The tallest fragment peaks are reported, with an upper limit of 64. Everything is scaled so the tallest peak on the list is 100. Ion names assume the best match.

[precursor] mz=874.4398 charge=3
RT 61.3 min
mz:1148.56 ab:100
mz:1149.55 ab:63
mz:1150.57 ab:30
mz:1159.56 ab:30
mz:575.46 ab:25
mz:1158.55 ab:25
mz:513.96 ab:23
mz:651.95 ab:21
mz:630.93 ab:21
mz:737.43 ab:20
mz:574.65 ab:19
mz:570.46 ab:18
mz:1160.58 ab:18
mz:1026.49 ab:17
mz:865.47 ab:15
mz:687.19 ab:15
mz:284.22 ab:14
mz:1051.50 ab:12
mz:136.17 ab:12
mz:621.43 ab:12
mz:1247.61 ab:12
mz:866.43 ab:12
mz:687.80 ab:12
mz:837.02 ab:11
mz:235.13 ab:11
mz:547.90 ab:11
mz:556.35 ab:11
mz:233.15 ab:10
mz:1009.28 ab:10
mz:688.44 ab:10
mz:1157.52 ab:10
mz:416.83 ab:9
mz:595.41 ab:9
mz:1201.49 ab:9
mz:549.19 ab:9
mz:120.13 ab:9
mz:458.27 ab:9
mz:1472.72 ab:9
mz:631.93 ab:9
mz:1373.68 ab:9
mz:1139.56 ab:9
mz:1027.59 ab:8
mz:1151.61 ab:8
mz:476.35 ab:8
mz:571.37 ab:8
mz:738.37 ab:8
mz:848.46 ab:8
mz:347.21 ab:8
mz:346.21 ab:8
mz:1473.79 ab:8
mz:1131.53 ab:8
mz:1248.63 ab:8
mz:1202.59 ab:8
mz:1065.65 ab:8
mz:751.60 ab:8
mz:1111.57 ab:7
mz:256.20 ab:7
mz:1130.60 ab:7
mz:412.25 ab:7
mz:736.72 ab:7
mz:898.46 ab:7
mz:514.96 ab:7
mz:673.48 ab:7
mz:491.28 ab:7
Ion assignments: 347.21 (y3 +LSK), 737.43 (y7), 865.47 (y8 +Q), 1051.50 (y9 +W), 1148.56 (y10 +P), 1247.61 (y11 +V), 1026.49 (b8), 513.96 (b8(2+)), 1139.56 (b9 +I), 570.46 (b9(2+)), 651.95 (b10(2+) +Y), 1373.68 (b11 +A), 687.19 (b11(2+)), 1472.72 (b12 +V), 736.72 (b12(2+)), 848.46 (y8-NH3), 1130.60 (y10-H2O), 1131.53 (y10-NH3), 1159.56 (y20-H2O(2+)), 1111.57 (a9), 120.13 (Imm-F), 136.17 (Imm-Y), 738.37 (y7 isotope), 1027.59 (b8 isotope), 1149.55 (y10 isotope), 1248.63 (y11 isotope), 1473.79 (b12 isotope)
Peptide call: RKAFC(+57.02)SFQ(+0.98)IYAVPWQGTMTLSK via the M+1 peak
Probability: 0.90
Modified residues: carbamidomethylation on C5 and deamidation on Q8 | Elemental formula: C120H182N30O32S2 | Intensity explained: 53% | Cleavages seen: 9 of 21 | Source protein: Cystatin-C (CST3, P01034) | Species: Homo sapiens | Stretches of unproven order: R1-Q8, G16-T19, L20-K22

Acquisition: The sample was sourced from Homo sapiens. The study asks whether pregnancy-related proteins in cerebrospinal fluid are associated with preeclampsia. CSF collected at spinal anesthesia from preeclamptic women, normotensive pregnant women and non-pregnant women was compared by label-free proteomics. The sample: material: cerebrospinal fluid. Cleavage enzyme: trypsin. Instrument = Orbitrap Fusion Lumos; fragmentation = HCD. Low-resolution MS/MS; allow 0.5 m/z on fragment masses.